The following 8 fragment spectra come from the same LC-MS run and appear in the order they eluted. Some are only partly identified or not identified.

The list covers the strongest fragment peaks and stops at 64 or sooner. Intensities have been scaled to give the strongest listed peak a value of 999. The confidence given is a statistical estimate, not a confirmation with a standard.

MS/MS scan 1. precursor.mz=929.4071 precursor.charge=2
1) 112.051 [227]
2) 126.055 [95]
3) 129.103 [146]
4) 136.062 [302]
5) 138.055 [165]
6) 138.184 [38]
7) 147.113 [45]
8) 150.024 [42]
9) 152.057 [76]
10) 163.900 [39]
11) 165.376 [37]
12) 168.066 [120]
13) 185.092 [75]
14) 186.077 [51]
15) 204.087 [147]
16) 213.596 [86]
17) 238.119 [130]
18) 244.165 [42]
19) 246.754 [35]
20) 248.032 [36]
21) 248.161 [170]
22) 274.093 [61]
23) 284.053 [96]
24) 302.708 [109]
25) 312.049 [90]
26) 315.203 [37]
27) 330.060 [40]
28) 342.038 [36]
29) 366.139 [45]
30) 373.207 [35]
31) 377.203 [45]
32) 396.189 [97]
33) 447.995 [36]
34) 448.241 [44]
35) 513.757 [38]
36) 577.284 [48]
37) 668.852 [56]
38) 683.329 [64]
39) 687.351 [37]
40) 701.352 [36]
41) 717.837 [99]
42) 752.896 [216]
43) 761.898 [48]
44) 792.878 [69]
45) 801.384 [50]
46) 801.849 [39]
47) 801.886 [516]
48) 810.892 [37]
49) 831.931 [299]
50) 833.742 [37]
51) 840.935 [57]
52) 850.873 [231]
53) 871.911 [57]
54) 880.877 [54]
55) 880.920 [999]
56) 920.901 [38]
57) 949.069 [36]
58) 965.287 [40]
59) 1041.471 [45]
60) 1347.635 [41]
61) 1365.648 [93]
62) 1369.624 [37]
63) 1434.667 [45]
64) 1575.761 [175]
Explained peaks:
y1 147.113
y2 248.161
y3 377.203
y4 448.241
y5 577.284
y14++ 801.849
y1-H2O 129.103
y15-H3PO4++ 801.384
b3-H2O 238.119
b5-H3PO4 396.189
precursor-NH3++ 920.901
Candidates, best first:
  SAPAS(+79.97)PVQS(+79.97)PAKEAETK 85%
  other 15%

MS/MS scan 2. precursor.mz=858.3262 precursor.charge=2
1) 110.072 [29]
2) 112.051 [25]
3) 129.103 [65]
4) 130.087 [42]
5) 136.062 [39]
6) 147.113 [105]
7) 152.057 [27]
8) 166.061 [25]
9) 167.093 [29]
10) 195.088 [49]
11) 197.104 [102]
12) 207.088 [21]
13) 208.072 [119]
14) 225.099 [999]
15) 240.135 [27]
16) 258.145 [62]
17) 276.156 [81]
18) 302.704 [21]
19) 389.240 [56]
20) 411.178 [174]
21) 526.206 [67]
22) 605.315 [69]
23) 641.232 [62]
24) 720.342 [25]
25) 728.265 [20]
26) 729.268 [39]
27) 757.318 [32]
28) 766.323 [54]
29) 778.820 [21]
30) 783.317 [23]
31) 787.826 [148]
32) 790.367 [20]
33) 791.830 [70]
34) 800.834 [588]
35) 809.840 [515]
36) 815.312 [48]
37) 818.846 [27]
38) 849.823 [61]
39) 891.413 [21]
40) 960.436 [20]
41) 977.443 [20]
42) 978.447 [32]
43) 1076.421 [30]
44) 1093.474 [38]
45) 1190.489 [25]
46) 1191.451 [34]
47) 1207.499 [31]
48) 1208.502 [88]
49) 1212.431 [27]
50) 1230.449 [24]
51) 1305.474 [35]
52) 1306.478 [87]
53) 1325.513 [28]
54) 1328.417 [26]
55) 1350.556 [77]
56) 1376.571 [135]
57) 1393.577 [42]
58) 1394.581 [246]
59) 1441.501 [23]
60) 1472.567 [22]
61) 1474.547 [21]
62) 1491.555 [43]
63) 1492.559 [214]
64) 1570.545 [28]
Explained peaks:
y1 147.113
y2 276.156
y3 389.240
y5 605.315
y6 720.342
y11 1305.474
y12 1491.555
b2 225.099
b3 411.178
b4 526.206
b5 641.232
b6 728.265
y1-H2O 129.103
y1-NH3 130.087
y2-H2O 258.145
y9-H3PO4 977.443
y11-H3PO4 1207.499
y12-H3PO4 1393.577
b2-H2O 207.088
a2 197.104
imm. H 110.072
Candidates, best first:
  SHWDDSTS(+79.97)DSELEK 65%
  SHWDDST(+79.97)SDSELEK 30%
The fragments leave the site open.

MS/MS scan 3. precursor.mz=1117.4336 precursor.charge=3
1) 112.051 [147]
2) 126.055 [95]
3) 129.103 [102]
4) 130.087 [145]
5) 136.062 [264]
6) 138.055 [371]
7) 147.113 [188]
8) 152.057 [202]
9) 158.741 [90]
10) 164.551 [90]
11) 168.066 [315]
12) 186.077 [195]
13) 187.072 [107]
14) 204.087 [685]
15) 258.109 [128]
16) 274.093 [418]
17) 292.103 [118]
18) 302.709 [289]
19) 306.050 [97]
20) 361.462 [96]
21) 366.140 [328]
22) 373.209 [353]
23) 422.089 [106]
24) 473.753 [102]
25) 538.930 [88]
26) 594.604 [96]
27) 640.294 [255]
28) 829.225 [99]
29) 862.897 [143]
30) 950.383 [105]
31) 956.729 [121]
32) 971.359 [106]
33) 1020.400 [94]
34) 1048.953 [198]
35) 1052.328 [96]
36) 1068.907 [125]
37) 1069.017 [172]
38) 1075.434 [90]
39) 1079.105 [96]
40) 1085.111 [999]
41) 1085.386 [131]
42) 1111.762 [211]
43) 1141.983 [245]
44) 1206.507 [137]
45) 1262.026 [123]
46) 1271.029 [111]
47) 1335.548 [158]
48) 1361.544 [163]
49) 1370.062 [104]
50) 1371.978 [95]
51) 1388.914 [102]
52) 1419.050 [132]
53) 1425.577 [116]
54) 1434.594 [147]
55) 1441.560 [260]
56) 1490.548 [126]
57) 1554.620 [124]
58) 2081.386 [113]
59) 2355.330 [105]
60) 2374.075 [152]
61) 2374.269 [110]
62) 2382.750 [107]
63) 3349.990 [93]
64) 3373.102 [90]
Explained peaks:
y1 147.113
y3 373.209
y10++ 640.294
b2 187.072
b3 258.109
y1-H2O 129.103
y1-NH3 130.087
y21-NH3++ 1262.026
b9-H3PO4 971.359
precursor-NH3+++ 1111.762
Candidates, best first:
  GEAEQS(+79.97)EEEADEEDKAEDAREEEYEPEK 60%
  other 40%

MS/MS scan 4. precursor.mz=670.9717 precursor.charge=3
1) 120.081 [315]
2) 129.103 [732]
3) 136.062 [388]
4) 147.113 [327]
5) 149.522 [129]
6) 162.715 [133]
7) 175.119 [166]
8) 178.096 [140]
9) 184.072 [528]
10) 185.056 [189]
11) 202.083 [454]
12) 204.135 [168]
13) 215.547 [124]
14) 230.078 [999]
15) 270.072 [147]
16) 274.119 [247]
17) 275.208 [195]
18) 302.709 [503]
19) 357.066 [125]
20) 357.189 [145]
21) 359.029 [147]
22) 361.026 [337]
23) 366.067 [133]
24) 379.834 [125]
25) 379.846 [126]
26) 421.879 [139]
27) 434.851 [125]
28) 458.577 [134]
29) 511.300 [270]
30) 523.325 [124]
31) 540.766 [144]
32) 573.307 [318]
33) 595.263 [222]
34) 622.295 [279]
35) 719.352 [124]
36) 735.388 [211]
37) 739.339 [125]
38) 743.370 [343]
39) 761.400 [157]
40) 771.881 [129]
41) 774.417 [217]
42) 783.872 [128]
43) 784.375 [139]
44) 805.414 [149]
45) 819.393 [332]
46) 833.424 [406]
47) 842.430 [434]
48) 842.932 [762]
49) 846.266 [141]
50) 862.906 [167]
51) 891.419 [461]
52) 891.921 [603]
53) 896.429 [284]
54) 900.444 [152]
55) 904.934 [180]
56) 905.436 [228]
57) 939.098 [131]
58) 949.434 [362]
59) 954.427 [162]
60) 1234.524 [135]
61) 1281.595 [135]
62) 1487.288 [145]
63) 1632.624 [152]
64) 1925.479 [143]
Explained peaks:
y1 147.113
y2 275.208
y6 743.370
y10 1281.595
y11++ 719.352
y12++ 783.872
y13++ 819.393
y14++ 862.906
y15++ 891.419
b2 230.078
y1-H2O 129.103
y15-H3PO4++ 842.430
b3-NH3 270.072
a2 202.083
int(AER) 357.189
imm. F 120.081
y12++ M+1 784.375
y15-H3PO4++ M+1 842.932
y15++ M+1 891.921
Candidates, best first:
  NDGSAERPYFMS(+79.97)STLKK 45%
  NDGSAERPYFMSS(+79.97)TLKK 25%
  NDGSAERPYFMSST(+79.97)LKK 20%
The fragments leave the site open.

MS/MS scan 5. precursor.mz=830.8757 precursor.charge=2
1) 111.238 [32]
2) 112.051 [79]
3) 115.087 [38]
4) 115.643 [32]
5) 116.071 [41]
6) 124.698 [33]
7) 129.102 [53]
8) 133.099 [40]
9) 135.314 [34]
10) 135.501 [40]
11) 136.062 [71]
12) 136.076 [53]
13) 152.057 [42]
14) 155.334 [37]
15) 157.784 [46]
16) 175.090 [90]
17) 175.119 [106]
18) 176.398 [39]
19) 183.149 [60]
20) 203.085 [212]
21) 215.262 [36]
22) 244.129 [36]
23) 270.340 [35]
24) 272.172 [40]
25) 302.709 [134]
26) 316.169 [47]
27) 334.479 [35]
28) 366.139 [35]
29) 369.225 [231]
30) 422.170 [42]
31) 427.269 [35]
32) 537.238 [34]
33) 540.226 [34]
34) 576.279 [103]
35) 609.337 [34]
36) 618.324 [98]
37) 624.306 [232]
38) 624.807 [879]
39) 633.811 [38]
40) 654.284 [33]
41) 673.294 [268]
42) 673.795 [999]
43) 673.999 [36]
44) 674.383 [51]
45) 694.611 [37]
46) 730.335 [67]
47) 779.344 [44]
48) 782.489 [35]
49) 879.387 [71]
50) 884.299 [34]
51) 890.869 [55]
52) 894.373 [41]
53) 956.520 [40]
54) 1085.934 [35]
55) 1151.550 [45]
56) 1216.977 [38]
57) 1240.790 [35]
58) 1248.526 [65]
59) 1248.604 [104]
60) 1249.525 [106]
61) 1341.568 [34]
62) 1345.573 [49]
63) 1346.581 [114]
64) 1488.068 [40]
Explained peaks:
y1 175.119
y2 272.172
y3 369.225
y7 779.344
y8 894.373
y11 1248.526
y12 1345.573
y12++ 673.294
b2 203.085
b3 316.169
y12-H3PO4++ 624.306
a2 175.090
int(ATA) 244.129
Candidates, best first:
  MALPPQEDATAS(+79.97)PPR 90%
  MALPPQEDAT(+79.97)ASPPR 10%
The fragments leave the site open.

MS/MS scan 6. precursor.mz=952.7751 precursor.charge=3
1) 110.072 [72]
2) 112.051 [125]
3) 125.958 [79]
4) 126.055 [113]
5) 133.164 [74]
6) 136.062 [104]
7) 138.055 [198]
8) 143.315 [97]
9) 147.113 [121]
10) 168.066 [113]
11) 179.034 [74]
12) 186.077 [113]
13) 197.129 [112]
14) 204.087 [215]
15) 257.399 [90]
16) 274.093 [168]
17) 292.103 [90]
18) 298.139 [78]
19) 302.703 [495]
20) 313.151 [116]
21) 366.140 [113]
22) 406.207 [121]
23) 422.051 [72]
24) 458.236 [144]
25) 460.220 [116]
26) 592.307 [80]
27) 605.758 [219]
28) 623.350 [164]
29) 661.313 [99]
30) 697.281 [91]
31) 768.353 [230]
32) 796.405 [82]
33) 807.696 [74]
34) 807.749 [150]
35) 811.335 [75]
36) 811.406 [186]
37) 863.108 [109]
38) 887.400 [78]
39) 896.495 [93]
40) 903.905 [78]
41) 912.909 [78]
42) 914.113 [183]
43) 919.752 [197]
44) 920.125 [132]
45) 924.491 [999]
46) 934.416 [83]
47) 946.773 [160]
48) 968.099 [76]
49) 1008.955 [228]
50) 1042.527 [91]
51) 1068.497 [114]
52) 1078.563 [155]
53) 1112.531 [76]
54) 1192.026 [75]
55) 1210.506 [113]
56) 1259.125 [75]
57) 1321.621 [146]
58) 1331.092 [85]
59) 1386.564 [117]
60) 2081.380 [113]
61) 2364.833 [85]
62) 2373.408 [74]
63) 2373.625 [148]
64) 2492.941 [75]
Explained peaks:
y1 147.113
y5 623.350
y11 1321.621
y11++ 661.313
y18++ 1008.955
y26+++ 919.752
b2 197.129
b16++ 768.353
y16-NH3++ 887.400
b22-H3PO4++ 1068.497
precursor-H3PO4+++ 920.125
precursor-H2O+++ 946.773
imm. H 110.072
Candidates, best first:
  VPAEGSEGLPESHSGTPGYLTS(+79.97)PELHK 30%
  VPAEGSEGLPESHSGTPGY(+79.97)LTSPELHK 25%
  other 45%
The fragments leave the site open.

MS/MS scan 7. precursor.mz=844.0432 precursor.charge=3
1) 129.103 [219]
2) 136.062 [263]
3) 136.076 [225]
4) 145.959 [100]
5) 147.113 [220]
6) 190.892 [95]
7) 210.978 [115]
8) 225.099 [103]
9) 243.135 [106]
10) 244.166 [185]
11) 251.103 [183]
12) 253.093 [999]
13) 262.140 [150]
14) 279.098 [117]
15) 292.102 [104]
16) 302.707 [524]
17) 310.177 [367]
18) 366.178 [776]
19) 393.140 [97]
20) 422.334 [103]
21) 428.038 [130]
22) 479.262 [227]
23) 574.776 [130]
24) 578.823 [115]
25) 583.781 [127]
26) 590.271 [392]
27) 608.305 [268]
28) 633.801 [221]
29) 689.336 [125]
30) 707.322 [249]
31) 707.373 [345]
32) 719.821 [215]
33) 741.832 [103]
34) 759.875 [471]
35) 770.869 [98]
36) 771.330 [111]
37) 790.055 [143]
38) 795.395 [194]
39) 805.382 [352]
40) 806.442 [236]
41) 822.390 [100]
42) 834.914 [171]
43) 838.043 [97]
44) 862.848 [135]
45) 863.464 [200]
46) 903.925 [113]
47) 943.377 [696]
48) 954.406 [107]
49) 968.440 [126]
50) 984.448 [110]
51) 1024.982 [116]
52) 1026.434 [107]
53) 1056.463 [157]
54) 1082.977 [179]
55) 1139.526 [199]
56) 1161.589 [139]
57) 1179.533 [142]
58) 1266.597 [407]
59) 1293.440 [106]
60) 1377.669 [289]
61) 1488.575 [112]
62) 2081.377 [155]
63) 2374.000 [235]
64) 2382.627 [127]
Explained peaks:
y1 147.113
y2 262.140
y6 771.330
y8 943.377
y9 1056.463
y11 1266.597
y11++ 633.801
y12++ 707.322
y15++ 862.848
y18++ 1026.434
y19++ 1082.977
y20++ 1139.526
b2 253.093
b3 366.178
b4 479.262
b5 608.305
b6 707.373
b7 806.442
b8 863.464
y1-H2O 129.103
y13-H3PO4++ 741.832
b11-H3PO4++ 583.781
a2 225.099
precursor-H2O+++ 838.043
int(IE) 243.135
Candidates, best first:
  DHIIEVVGSS(+79.97)M(+15.99)PLIGDHQDEDK 90%
  DHIIEVVGS(+79.97)SM(+15.99)PLIGDHQDEDK 10%
The fragments leave the site open.

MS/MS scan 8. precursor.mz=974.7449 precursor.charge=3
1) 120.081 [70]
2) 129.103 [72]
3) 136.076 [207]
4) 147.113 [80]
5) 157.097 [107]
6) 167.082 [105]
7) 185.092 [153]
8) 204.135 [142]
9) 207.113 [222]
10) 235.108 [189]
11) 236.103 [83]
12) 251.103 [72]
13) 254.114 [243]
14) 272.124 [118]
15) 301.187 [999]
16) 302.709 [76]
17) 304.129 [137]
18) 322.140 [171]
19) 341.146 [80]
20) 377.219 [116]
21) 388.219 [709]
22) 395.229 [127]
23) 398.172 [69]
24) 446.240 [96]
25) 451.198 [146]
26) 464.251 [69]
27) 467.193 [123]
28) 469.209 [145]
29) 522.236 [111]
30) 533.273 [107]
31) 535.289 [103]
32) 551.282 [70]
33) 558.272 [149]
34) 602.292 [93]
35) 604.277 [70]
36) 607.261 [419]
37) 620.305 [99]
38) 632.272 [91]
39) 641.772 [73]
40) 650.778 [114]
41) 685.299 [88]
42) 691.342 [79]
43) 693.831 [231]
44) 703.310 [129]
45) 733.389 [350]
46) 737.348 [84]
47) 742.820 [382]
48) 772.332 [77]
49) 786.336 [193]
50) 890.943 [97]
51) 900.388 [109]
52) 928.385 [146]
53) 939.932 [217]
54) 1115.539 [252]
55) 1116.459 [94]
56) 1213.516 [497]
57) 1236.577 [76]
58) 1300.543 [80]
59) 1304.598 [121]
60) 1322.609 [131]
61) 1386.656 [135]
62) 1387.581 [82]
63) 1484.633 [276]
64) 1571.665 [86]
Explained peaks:
y1 147.113
y2 204.135
y3 301.187
y4 388.219
y5 535.289
y7 733.389
y8 900.388
y10 1116.459
y11 1213.516
y11++ 607.261
y12 1300.543
y12++ 650.778
y13 1387.581
y14 1484.633
y14++ 742.820
y15 1571.665
y15++ 786.336
y18++ 939.932
b2 235.108
b3 322.140
b5 632.272
b6 703.310
y1-H2O 129.103
y11-H3PO4 1115.539
y11-H3PO4++ 558.272
y12-H2O++ 641.772
y14-H3PO4 1386.656
y14-H3PO4++ 693.831
y15-H3PO4++ 737.348
y18-H3PO4++ 890.943
b3-H2O 304.129
b4-H2O 467.193
b6-H2O 685.299
b7-H2O 772.332
a2 207.113
a5 604.277
int(SP-CO) 157.097
int(SP-H2O) 167.082
int(SP) 185.092
int(YS) 251.103
int(SPS-H2O) 254.114
int(SPS) 272.124
int(PPLS) 395.229
int(SYF) 398.172
int(SYFA) 469.209
imm. F 120.081
imm. Y 136.076
Candidates, best first:
  AYSYFASSS(+79.97)PPLSPSSPSES(+79.97)PTFSPGK 75%
  AYSYFAS(+79.97)SSPPLSPSSPSES(+79.97)PTFSPGK 15%
  AYSYFASS(+79.97)SPPLSPSSPSES(+79.97)PTFSPGK 10%
The fragments leave the site open.

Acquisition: Species sampled: Homo sapiens. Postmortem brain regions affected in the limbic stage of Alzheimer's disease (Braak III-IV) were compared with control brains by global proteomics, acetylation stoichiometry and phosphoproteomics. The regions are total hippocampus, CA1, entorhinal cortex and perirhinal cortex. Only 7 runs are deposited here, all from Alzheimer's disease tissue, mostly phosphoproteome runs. Sample conditions: material: brain tissue, hippocampal formation; clinical group: Alzheimer's disease (Braak stage III-IV); extract: Fe(III)-IMAC phosphopeptide enrichment. The digesting enzyme was trypsin. The instrument in this experiment was Q Exactive HF; ions were fragmented by HCD.